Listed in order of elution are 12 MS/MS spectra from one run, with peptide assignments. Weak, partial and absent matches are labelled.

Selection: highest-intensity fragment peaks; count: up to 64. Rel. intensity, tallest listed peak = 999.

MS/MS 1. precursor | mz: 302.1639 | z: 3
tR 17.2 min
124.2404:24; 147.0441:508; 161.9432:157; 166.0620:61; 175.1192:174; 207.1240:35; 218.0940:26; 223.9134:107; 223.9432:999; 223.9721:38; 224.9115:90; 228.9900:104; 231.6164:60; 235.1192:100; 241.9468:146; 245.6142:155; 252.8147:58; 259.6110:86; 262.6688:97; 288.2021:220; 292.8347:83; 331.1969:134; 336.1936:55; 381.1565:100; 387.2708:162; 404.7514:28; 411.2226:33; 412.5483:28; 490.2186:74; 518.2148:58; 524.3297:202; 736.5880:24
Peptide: unidentified

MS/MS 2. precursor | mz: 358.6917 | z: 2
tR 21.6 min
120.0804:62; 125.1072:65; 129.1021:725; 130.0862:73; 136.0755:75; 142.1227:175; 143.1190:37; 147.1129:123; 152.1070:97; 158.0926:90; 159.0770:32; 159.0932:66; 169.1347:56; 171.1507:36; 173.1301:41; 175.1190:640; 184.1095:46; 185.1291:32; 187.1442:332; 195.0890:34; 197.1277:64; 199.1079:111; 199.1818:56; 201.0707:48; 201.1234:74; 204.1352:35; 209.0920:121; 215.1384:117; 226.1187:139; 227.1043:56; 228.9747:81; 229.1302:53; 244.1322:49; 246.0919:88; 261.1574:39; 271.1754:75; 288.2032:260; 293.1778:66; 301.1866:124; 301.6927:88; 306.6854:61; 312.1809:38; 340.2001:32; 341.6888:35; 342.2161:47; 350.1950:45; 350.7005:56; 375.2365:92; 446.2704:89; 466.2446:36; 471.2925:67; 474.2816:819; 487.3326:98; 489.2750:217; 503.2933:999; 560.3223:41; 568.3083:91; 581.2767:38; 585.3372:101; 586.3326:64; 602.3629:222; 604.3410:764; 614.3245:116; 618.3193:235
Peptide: MNLGPGK - 0.70
Fragment annotation:
129.1021 y1-H2O
301.1866 y3
147.1129 y1
585.3372 y6
568.3083 y6-NH3
246.0919 b2
130.0862 y1-NH3
471.2925 y5
204.1352 y2
340.2001 y4-H2O

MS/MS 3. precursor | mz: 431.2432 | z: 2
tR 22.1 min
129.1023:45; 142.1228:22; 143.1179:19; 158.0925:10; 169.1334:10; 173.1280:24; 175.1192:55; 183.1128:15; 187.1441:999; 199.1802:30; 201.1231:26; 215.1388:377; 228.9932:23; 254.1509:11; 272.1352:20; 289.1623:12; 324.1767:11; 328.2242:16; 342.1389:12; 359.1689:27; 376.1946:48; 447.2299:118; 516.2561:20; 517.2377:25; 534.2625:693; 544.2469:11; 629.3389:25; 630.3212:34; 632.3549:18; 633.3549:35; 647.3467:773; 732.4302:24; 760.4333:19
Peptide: TLISASNR - 0.99
PTMs: none | Formula: C35H64N12O13 | Calculated mass: 860.4716 Da | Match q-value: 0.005
Fragment annotation:
187.1441 a2
647.3467 y6
534.2625 y5
215.1388 b2
447.2299 y4
175.1192 y1
376.1946 y3
630.3212 y6-NH3
359.1689 y3-NH3
201.1231 int(IS)
517.2377 y5-NH3
629.3389 y6-H2O
173.1280 int(IS-CO)
272.1352 y2-NH3
516.2561 y5-H2O
760.4333 y7
328.2242 b3
183.1128 int(IS-H2O)
289.1623 y2
324.1767 y6(2+)
158.0925 y1-NH3

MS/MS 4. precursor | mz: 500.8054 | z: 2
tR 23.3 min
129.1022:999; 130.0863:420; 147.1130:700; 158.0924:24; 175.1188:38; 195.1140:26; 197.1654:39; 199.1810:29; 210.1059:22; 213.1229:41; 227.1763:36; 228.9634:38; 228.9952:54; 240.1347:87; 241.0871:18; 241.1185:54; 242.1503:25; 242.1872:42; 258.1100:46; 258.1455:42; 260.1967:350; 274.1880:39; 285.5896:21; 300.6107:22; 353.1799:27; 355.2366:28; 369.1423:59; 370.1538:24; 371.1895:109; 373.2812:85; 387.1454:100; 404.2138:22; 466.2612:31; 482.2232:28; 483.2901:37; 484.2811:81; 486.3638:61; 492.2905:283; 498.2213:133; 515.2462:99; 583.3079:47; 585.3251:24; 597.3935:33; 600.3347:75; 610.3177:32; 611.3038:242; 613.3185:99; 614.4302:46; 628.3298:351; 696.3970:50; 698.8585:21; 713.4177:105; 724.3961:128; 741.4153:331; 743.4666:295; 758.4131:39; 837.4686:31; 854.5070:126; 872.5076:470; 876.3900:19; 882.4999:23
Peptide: QEEKLIIK - 0.90
PTMs: none | Formula: C45H81N11O14 | Calculated mass: 999.5964 Da | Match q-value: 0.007
Fragment annotation:
129.1022 y1-H2O
147.1130 y1
130.0863 y1-NH3
628.3298 b5
260.1967 y2
741.4153 b6
492.2905 precursor-NH3(2+)
611.3038 b5-NH3
498.2213 b4-NH3
854.5070 b7
713.4177 a6
515.2462 b4
240.1347 int(EK-H2O)
373.2812 y3
600.3347 a5
486.3638 y4
369.1423 b3-H2O
258.1100 b2
258.1455 int(EK)
242.1872 y2-H2O
227.1763 int(LI)
610.3177 b5-H2O
837.4686 b7-NH3
199.1810 int(LI-CO)

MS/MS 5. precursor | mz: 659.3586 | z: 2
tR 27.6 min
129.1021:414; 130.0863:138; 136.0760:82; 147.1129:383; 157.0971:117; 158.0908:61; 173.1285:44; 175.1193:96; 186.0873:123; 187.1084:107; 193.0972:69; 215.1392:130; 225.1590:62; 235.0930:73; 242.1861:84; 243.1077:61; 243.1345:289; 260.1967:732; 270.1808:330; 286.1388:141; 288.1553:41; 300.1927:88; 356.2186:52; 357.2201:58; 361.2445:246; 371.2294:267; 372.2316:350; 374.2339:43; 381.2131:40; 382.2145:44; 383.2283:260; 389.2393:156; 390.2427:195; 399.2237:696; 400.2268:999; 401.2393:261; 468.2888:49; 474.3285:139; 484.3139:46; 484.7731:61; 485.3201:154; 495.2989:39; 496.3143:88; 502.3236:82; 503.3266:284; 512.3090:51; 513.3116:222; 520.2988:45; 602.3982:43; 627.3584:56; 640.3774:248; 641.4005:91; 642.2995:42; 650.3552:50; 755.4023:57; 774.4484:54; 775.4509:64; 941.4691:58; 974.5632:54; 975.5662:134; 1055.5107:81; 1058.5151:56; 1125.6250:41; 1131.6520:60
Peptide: none found

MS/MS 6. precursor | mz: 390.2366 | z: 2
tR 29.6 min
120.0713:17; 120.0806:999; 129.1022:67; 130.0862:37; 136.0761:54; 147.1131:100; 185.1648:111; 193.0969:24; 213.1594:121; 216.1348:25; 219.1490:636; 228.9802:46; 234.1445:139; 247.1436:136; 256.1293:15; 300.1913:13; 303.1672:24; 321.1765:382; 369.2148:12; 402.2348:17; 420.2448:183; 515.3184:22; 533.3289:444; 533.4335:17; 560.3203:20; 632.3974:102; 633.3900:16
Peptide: FVIVSSK - 0.95
PTMs: none | Formula: C37H62N8O10 | Calculated mass: 778.4589 Da | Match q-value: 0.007
Fragment annotation:
120.0806 immonium F
219.1490 a2
533.3289 y5
321.1765 y3
420.2448 y4
234.1445 y2
247.1436 b2
213.1594 int(VI)
185.1648 int(VI-CO)
632.3974 y6
147.1131 y1
129.1022 y1-H2O
130.0862 y1-NH3
216.1348 y2-H2O
303.1672 y3-H2O
515.3184 y5-H2O
402.2348 y4-H2O
300.1913 int(IVS)

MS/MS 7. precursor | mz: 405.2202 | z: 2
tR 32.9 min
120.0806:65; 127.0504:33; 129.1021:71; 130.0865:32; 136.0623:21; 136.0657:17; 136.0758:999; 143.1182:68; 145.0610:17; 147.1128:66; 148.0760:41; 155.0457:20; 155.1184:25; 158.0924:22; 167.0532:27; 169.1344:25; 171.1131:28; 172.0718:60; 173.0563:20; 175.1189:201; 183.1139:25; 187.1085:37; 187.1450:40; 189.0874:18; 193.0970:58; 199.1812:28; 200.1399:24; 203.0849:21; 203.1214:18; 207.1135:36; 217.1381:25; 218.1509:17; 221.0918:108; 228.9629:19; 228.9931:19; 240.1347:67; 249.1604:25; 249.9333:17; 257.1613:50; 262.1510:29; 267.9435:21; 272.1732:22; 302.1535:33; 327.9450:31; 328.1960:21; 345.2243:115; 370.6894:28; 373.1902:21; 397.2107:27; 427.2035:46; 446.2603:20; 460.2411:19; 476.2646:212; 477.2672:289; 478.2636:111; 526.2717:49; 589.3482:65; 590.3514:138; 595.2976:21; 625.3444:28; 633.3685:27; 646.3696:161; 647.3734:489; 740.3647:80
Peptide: unidentified

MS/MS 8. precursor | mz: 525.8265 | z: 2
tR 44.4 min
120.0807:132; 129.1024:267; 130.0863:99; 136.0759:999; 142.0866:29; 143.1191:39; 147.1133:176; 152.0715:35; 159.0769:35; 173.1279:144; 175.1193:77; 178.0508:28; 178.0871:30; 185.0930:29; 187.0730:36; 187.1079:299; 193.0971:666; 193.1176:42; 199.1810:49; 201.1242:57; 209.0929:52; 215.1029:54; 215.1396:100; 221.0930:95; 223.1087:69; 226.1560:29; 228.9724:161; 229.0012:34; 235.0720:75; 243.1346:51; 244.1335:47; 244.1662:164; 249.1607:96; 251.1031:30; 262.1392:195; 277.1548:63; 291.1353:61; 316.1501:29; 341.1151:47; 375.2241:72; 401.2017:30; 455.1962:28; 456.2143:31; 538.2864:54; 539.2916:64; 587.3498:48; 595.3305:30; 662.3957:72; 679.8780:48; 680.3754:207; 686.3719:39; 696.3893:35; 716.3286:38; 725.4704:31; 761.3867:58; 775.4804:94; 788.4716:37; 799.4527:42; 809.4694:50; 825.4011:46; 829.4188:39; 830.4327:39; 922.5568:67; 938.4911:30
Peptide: KILLNFFR - 0.70
Fragment annotation:
120.0807 immonium F
175.1193 y1
922.5568 y7
809.4694 y6
696.3893 y5

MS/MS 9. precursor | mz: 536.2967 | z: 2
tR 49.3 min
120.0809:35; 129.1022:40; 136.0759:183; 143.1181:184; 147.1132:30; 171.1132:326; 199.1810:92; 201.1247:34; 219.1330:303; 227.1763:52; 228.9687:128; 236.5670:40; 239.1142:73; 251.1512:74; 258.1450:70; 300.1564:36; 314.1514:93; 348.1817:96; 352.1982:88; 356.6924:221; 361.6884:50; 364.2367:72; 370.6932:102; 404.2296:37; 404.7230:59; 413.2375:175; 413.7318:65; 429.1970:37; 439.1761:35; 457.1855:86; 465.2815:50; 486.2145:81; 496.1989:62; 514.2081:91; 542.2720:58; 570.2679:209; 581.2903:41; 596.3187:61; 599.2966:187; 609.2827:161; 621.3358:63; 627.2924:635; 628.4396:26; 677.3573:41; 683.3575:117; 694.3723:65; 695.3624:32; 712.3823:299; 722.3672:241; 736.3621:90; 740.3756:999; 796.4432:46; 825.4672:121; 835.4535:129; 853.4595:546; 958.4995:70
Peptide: not identified

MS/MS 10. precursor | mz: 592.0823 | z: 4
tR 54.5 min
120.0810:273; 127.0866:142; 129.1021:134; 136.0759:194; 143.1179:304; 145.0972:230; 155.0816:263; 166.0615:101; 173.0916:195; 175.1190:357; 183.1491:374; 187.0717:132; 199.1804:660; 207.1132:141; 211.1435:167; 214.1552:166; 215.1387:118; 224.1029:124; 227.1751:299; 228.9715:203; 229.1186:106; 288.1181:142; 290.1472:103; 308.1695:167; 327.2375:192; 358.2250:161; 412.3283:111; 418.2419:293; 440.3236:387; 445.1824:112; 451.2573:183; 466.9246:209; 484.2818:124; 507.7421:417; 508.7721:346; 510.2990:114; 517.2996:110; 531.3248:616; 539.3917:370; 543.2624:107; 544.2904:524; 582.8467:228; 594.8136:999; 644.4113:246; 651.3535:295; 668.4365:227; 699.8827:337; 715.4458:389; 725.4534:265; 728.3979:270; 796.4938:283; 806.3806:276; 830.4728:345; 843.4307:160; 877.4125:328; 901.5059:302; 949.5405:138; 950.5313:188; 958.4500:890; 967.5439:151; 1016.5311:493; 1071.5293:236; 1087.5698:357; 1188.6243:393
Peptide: no reliable match

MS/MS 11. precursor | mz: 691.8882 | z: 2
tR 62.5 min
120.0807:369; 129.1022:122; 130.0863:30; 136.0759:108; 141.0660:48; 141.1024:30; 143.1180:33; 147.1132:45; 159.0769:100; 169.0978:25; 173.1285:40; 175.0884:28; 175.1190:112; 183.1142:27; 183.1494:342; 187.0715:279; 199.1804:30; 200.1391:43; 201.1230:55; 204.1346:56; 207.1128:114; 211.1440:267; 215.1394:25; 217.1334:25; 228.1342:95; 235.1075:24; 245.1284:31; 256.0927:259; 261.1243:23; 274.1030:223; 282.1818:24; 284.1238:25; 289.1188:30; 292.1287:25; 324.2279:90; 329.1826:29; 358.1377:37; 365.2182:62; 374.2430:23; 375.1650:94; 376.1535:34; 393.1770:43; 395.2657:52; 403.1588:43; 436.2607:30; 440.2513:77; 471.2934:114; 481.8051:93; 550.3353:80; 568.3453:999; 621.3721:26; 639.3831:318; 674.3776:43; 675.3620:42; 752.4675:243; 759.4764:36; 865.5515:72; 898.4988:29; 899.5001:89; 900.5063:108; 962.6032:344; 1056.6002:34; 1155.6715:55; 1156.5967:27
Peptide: GESFPIIAPPGLGK - 0.99
PTMs: none | Formula: C65H103N15O18 | Calculated mass: 1381.7606 Da | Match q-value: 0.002
Fragment annotation:
568.3453 y6
120.0807 immonium F
962.6032 y10
183.1494 int(PI-CO)
639.3831 y7
187.0715 b2
211.1440 int(PI)
256.0927 b3-H2O
752.4675 y8
274.1030 b3
129.1022 y1-H2O
207.1128 int(SF-CO)
471.2934 y5
159.0769 a2
228.1342 int(GLG)
481.8051 y10(2+)
324.2279 int(PII)
865.5515 y9
365.2182 int(PPGL)
204.1346 y2
395.2657 int(PIIA)
147.1132 y1
403.1588 b4-H2O
245.1284 int(FP)
130.0863 y1-NH3
141.1024 int(AP-CO)
217.1334 int(FP-CO)
169.0978 int(AP)
282.1818 int(IAP)
235.1075 int(SF)
374.2430 y4

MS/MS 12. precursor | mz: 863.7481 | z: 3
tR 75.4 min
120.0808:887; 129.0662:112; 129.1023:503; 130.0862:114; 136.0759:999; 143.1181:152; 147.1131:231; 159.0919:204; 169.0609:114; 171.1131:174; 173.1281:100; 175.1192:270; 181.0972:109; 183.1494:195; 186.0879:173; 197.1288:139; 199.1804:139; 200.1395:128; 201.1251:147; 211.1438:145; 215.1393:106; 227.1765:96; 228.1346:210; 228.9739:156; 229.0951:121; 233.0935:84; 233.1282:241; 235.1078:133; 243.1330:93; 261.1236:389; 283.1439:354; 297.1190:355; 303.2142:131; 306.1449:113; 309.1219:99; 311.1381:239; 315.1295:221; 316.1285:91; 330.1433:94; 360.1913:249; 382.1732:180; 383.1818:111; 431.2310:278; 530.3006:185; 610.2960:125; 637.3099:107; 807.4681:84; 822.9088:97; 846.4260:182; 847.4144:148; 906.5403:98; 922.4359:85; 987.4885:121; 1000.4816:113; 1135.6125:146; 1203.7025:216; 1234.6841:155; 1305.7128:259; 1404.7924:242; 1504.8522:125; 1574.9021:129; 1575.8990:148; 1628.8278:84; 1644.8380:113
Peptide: unidentified

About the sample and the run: Sample details: organism: Metallosphaera javensis and Candidatus Micrarchaeota ARM-1; material: whole cells; treatment: co-culture with symbiont ARM-1. Proteolysis: trypsin. How were the spectra acquired? On Orbitrap Exploris 480, using HCD.